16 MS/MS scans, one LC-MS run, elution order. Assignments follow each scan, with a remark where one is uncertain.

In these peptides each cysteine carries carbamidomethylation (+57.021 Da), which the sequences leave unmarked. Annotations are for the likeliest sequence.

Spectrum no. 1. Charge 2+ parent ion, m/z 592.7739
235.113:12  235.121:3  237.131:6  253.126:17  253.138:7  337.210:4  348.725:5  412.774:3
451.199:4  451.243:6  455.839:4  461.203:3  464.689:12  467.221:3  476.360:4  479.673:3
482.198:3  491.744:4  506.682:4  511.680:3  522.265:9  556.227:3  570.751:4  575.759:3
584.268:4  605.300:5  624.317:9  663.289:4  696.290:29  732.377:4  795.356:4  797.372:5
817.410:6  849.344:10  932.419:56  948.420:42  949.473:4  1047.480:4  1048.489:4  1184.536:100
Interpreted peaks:
p	1184.536
b9	932.419
y9	948.420
y2	253.126
y8	849.344
b5	522.265
b8	817.410
b2	237.131
b6-H2O	605.300
p-NH3++	584.268
y10 M+1	1048.489
y10	1047.480
y6	663.289
Assignment: HVVDATHGDPH
Confidence in the match: 99%
Not ruled out: none
Monoisotopic mass: 1183.5370 Da

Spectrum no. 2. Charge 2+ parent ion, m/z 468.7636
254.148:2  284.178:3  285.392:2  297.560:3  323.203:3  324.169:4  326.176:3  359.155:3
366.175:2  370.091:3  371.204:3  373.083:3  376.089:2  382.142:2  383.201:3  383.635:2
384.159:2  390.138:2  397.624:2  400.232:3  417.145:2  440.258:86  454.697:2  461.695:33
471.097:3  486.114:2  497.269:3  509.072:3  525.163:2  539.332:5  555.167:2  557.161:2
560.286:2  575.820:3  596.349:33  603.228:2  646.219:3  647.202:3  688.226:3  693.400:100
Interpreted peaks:
y7	693.400
y4	440.258
y6	596.349
y5	539.332
b6	497.269
GVP internal	254.148
Assignment: SGVPGVPPAR
Confidence in the match: 70%
Not ruled out: other (30%)

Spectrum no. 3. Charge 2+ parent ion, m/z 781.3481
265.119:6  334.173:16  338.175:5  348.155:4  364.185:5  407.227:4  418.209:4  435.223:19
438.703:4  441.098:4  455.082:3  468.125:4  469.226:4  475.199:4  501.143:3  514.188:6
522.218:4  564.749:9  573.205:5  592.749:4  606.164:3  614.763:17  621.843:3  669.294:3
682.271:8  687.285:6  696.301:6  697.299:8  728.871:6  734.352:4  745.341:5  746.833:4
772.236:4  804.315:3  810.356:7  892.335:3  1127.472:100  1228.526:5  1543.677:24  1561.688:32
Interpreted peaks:
y10	1127.472
p	1561.688
b4	435.223
y11++	614.763
b3	334.173
y6	682.271
y12-H2O++	687.285
y12++	696.301
YT internal	265.119
y11	1228.526
VYT internal	364.185
b7-H2O	734.352
a4	407.227
Assignment: AVYTPGYQGGDDYR
Confidence in the match: 80%
Not ruled out: other (20%)

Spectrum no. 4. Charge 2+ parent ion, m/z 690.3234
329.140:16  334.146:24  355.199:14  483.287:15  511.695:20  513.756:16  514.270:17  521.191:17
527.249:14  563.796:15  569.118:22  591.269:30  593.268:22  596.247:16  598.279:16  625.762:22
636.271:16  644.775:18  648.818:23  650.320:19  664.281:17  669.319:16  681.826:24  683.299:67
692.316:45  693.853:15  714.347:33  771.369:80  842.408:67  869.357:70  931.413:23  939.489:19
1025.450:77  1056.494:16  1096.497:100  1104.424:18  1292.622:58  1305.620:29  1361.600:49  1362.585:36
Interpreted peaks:
y10	1096.497
b8-H2O	771.369
y9	1025.450
y7	869.357
y12	1292.622
y5	591.269
y11++	598.279
b4	355.199
Assignment: SPVAGVYDTAEDR
Confidence in the match: 99%
Not ruled out: none
Monoisotopic mass: 1378.6365 Da

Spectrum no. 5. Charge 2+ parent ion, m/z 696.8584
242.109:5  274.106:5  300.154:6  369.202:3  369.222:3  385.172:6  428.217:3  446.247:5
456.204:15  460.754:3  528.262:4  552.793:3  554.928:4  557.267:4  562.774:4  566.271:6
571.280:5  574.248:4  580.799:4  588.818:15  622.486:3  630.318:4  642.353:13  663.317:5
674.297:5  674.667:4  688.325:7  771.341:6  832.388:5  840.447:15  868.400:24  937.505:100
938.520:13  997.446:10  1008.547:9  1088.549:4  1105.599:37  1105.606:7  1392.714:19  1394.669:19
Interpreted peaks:
y9	937.505
y11	1105.599
y8	840.447
y12++	588.818
b5	456.204
y6	642.353
y10	1008.547
VEA internal	300.154
b4	385.172
y11-NH3	1088.549
y4-H2O	428.217
y9-NH3++	460.754
Assignment: TDAPAPPTPVEAAR
Confidence in the match: 90%
Not ruled out: none
Monoisotopic mass: 1391.7045 Da

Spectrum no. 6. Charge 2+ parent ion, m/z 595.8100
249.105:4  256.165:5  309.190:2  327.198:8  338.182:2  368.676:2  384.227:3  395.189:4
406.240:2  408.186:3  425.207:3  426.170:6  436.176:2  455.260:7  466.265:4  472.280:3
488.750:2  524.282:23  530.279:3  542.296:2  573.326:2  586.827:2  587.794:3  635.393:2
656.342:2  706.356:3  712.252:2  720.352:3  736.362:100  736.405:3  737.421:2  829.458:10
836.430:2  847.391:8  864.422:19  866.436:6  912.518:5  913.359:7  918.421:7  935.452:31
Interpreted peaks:
y6	736.362
y8	935.452
y4	524.282
y7	864.422
b4	327.198
y7-NH3	847.391
y8-NH3	918.421
b5	455.260
b3	256.165
y3-NH3	408.186
b4-H2O	309.190
y2	338.182
Assignment: AALAQPDVSYR
Confidence in the match: 99%
Not ruled out: none
Monoisotopic mass: 1189.6091 Da

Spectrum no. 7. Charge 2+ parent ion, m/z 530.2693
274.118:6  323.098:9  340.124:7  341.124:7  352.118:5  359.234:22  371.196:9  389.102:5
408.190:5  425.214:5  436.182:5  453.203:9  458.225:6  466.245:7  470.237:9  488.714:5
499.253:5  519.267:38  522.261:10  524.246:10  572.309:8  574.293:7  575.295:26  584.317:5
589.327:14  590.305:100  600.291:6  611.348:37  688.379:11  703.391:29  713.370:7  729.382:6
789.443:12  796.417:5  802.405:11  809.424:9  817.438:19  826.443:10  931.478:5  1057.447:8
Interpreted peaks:
y5	590.305
y4	519.267
y6	703.391
y3	359.234
y7	817.438
b6-NH3	524.246
b5	470.237
b5-NH3	453.203
y8++	466.245
b4-NH3	340.124
y8	931.478
Assignment: GANNLACALR
Confidence in the match: 99%
Not ruled out: none
Monoisotopic mass: 1058.5291 Da

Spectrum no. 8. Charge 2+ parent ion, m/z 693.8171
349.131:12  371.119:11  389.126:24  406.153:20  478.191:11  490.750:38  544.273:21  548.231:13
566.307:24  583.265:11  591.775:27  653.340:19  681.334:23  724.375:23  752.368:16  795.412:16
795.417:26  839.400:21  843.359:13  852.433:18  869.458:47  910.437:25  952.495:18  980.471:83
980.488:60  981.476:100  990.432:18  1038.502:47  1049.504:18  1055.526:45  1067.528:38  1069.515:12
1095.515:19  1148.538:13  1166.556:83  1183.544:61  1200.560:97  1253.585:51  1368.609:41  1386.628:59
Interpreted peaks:
b10	981.476
y12	1200.560
b12	1166.556
y12-NH3	1183.544
p	1386.628
b13	1253.585
b11	1038.502
y12-H2O++	591.775
b9	910.437
PLFHA internal	566.307
y4-NH3	389.126
b6	681.334
a7	724.375
b8	839.400
b5	544.273
y4	406.153
a6	653.340
y10	990.432
b7	752.368
b12-H2O	1148.538
y6	548.231
y9	843.359
y3	349.131
Assignment: ADPLFHASAAGQSD
Confidence in the match: 99%
Not ruled out: none
Monoisotopic mass: 1385.6212 Da

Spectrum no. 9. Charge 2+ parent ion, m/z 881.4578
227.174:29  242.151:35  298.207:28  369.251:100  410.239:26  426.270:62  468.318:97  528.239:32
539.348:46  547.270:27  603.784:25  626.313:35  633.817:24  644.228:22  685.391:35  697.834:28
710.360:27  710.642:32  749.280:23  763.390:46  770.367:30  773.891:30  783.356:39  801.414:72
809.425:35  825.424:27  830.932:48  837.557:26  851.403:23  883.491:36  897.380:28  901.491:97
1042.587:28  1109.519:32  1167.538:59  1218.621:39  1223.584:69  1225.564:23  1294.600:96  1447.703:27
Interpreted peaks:
b4	369.251
b5	468.318
y14	1294.600
y13	1223.584
b6	539.348
AAV internal	242.151
y8	809.425
y11	1109.519
b2	227.174
b3	298.207
y16-NH3	1447.703
y13-NH3++	603.784
Assignment: LLAAVAGGGDQSTQAAFGK
Confidence in the match: 90%
Not ruled out: none
Monoisotopic mass: 1760.9057 Da

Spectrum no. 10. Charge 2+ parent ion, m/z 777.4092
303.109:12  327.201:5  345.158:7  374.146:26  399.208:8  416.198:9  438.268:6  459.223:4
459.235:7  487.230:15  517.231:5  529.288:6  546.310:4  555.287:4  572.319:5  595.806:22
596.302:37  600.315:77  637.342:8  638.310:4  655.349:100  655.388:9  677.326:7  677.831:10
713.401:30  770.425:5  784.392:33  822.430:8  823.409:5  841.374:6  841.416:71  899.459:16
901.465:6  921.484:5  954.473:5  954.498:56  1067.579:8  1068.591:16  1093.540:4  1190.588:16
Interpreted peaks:
y6	655.349
b6	600.315
y8	841.416
y9	954.498
y7	784.392
b7	713.401
b4	374.146
b9	899.459
b5	487.230
b3	303.109
ACAL internal	416.198
y6-H2O	637.342
y10	1067.579
CAL internal	345.158
a5	459.235
a6	572.319
b8	770.425
y8-H2O	823.409
Assignment: AACALLIGEPPSAQR
Confidence in the match: 99%
Not ruled out: none
Monoisotopic mass: 1552.8032 Da

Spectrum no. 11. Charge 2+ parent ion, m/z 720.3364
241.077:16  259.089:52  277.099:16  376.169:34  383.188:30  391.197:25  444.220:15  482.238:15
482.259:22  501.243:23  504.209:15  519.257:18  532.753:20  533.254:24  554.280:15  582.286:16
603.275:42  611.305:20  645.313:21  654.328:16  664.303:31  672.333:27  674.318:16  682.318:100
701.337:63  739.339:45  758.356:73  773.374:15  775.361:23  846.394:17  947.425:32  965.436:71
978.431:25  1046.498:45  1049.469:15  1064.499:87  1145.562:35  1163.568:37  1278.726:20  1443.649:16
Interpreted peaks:
b7	682.318
b11	1064.499
y7	758.356
b10	965.436
y6	701.337
y2-H2O	259.089
b8	739.339
b11-H2O	1046.498
b12	1163.568
b12-H2O	1145.562
y3	376.169
b10-H2O	947.425
b7-H2O	664.303
GPEV internal	383.188
b4	391.197
y9	978.431
b6-H2O	501.243
b6	519.257
y2	277.099
b5-H2O	444.220
y10	1049.469
PEVVE internal	554.280
Assignment: AFATAGYGPEVVEE
Confidence in the match: 99%
Not ruled out: none
Monoisotopic mass: 1438.6616 Da

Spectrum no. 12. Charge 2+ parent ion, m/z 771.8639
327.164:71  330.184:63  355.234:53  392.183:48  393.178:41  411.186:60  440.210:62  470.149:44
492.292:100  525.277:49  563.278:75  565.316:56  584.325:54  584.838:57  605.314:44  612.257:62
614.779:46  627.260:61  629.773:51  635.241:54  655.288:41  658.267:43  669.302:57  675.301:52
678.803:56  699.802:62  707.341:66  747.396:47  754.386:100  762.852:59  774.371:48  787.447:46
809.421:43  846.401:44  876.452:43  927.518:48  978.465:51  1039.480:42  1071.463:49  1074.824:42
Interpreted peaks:
y4	492.292
y6	754.386
p-H2O++	762.852
b7	675.301
b7-NH3	658.267
Assignment: LGNSTSDNFDLFGR
Confidence in the match: 55%
Not ruled out: other (45%)

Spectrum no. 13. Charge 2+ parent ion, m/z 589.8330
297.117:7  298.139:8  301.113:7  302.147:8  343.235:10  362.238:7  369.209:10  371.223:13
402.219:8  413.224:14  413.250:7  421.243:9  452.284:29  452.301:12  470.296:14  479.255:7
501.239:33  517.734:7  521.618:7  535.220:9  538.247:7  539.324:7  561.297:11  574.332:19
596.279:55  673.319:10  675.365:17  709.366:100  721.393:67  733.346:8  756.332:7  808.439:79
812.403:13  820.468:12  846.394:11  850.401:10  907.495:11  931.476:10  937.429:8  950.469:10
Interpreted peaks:
y7	709.366
y8	808.439
y6	596.279
b5-H2O	452.284
b5	470.296
b4	371.223
y9	907.495
Assignment: LGTVVIGGGFMK
Confidence in the match: 85%
Not ruled out: other (15%)
Monoisotopic mass: 1177.6529 Da

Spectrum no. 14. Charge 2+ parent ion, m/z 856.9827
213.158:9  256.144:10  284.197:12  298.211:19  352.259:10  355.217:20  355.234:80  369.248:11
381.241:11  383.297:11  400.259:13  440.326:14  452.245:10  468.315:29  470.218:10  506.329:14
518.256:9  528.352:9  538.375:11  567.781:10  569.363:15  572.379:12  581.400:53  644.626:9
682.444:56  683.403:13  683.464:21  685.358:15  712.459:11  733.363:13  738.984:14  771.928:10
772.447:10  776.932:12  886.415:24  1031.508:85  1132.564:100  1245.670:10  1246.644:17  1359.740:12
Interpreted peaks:
y10	1132.564
y9	1031.508
b4	355.234
b7	682.444
b6	581.400
b5	468.315
LAL internal	298.211
b3	284.197
y11	1245.670
y14++	771.928
VL internal	213.158
Assignment: AVLALITPTTDYAHVK
Confidence in the match: 80%
Not ruled out: other (20%)

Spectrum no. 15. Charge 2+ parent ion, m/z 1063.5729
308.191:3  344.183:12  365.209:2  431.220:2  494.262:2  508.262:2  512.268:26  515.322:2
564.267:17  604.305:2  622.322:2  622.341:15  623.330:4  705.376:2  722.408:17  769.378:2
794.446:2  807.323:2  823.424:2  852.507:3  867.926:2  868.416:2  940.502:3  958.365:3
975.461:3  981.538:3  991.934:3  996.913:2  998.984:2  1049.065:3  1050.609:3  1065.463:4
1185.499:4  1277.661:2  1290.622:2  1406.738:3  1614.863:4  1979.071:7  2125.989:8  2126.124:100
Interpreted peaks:
p	2126.124
y5	512.268
y7	722.408
y3	344.183
b23	1979.071
b19	1614.863
b22++	940.502
y5-H2O	494.262
b7	622.322
Assignment: VAHGGTVGPGGSVSLGAPLPAPVE
Confidence in the match: 85%
Not ruled out: other (15%)
Monoisotopic mass: 2125.1168 Da

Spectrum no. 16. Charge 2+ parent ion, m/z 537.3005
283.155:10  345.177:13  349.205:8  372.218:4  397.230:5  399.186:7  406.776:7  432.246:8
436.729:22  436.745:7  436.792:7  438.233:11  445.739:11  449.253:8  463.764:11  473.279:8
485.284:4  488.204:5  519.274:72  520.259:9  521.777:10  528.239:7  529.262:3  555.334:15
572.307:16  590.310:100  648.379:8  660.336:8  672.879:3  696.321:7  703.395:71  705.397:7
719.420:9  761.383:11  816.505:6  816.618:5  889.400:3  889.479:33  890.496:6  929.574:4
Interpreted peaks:
y6	590.310
y5	519.274
y7	703.395
y8	889.479
y8-NH3++	436.729
y6-H2O	572.307
b5	555.334
y4	432.246
Assignment: ALWLASDLGK
Confidence in the match: 99%
Not ruled out: none
Monoisotopic mass: 1072.5917 Da

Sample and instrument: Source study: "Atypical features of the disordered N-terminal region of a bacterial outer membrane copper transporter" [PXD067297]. Sample source (organism): Caulobacter vibrioides NA1000. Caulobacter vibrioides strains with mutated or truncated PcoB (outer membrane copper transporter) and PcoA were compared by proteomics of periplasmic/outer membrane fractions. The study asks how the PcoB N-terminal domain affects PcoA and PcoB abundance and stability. Recorded for this sample: strain: NA1000; medium: PYE. The digestion used trypsin. Instrument = timsTOF Pro.